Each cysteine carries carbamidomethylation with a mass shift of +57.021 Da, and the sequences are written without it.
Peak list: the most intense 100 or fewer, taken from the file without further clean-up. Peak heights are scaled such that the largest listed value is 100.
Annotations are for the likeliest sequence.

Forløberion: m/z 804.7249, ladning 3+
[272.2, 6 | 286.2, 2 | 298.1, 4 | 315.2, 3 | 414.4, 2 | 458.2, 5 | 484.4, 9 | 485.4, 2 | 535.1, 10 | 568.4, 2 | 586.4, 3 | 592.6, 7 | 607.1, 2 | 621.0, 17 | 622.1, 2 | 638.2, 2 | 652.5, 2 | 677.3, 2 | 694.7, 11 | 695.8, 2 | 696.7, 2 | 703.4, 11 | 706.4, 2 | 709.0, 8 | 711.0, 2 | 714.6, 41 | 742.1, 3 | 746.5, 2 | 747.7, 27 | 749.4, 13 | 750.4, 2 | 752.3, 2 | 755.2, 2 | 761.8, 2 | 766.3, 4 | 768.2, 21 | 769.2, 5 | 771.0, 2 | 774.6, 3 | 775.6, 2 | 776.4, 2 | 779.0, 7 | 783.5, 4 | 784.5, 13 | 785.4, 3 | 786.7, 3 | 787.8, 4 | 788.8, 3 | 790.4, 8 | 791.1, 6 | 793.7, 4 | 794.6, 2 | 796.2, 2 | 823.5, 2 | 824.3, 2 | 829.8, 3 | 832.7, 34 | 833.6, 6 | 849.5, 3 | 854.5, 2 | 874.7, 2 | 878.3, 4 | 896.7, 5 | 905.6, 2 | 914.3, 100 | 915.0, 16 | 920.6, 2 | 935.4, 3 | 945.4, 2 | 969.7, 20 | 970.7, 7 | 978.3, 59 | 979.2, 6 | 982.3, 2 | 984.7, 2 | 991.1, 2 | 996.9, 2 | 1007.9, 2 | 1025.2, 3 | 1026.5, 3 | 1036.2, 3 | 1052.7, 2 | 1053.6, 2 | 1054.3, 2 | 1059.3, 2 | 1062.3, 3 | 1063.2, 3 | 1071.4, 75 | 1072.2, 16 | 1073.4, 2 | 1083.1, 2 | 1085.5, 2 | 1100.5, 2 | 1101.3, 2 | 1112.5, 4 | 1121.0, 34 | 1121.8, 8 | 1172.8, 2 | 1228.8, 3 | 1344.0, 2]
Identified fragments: b2 at 272.2; b3 at 458.2; y4 at 484.4; y4 13C at 485.4; y9(2+) at 535.1; b4 at 586.4; y11(2+) at 621.0; y12(2+) at 694.7; y17(3+) at 714.6; y18(3+) at 747.7; b5 at 749.4; b5 13C at 750.4; y13(2+) at 768.2; y14(2+) at 832.7; b6 at 878.3; y15(2+) at 914.3; y16(2+) at 978.3; y17(2+) at 1071.4; y18(2+) at 1121.0
Interpretation: [+43.0058]-EVWQYEFFGDLRTVDTHVK - probable, 90%
Elemental formula: C111H158N28O33; Monoisotopic mass: 2411.1546 Da; Bond coverage: 10 of 18; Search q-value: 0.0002; Source protein: Transcriptional regulatory protein ResD (resD, P35163)

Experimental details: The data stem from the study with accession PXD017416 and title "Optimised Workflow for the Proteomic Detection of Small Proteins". Sampled organism(s): Bacillus subtilis subsp. subtilis str. 168. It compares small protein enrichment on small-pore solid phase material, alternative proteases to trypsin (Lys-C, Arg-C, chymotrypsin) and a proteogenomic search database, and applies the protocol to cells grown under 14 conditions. Recorded for this sample: strain: 168 trp+; material: cells; extract: Lys-C digest; method: LTQ Orbitrap Elite, CID. Enzyme used for proteolysis: trypsin. Fragmentation technique: CID. Expect fragment mass errors of up to 0.5 m/z.